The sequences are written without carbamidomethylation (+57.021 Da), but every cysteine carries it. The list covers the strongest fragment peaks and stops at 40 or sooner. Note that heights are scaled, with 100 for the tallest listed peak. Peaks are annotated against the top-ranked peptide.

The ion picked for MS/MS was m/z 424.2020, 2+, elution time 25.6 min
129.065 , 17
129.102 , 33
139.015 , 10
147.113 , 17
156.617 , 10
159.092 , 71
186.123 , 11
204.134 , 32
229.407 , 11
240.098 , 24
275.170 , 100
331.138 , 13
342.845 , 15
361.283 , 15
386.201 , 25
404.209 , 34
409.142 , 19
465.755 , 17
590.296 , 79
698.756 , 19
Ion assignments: {"int(AG)": 129.065, "y1-H2O": 129.102, "y1": 147.113, "immonium W": 159.092, "y2-H2O": 186.123, "y2": 204.134, "b2-H2O": 240.098, "y3": 275.170, "y4-H2O": 386.201, "y4": 404.209, "y5": 590.296}
Leading candidate: Q[Deamidated]QWEAGK (likely); or QQ[Deamidated]WEAGK (long shot)
Too few site-determining ions to place the modification firmly.

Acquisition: The specimen is from Homo sapiens. The method of fragmentation was HCD.